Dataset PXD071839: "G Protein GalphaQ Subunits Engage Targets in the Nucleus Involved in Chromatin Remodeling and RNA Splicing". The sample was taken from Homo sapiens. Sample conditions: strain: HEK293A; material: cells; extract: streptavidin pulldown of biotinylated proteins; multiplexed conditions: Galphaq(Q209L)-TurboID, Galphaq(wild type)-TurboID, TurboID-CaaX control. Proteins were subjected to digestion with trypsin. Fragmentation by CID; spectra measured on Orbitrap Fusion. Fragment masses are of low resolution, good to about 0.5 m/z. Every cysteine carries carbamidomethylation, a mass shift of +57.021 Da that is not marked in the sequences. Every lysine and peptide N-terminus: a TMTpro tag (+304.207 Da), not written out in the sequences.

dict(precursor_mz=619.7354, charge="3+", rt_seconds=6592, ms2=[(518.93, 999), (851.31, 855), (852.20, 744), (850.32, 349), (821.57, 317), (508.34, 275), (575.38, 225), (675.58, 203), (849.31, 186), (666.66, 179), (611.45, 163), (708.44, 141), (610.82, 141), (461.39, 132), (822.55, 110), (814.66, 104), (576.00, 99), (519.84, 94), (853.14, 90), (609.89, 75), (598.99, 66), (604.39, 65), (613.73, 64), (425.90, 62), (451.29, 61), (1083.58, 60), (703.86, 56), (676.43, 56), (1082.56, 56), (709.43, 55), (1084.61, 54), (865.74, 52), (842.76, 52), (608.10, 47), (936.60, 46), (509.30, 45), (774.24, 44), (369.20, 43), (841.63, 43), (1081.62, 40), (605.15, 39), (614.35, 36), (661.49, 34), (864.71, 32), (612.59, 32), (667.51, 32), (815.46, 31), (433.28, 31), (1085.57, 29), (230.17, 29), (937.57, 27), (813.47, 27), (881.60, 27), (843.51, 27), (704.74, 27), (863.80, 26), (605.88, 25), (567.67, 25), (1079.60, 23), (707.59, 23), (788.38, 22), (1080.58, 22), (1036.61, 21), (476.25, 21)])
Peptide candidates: {"KLADISLGK": 0.99}
Chemical formula: C66[13C]21H152N14[15N]6O22; Calculated monoisotopic mass: 1856.1917 Da; Share of listed intensity explained: 39%; Backbone bonds with an ion: 6 of 8; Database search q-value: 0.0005; Protein: Desmoglein-1 (DSG1, Q02413); Protein's organism: Homo sapiens; Measured neutral mass: 1856.184 Da; Residues whose order the peaks leave open: L2-A3, S6-L7
Assignments: 369.20 b_1 2+ | 433.28 y_1-H2O | 451.29 y_1 | 461.39 b_3 2+ | 508.34 y_2 | 509.30 y_2 isotope | 518.93 b_4 2+ | 575.38 b_5 2+ | 604.39 y_3-NH3 | 666.66 b_7-H2O 2+ | 675.58 b_7 2+ | 708.44 y_4 | 821.57 y_5 | 936.60 y_6 | 937.57 y_6 isotope | 1036.61 b_4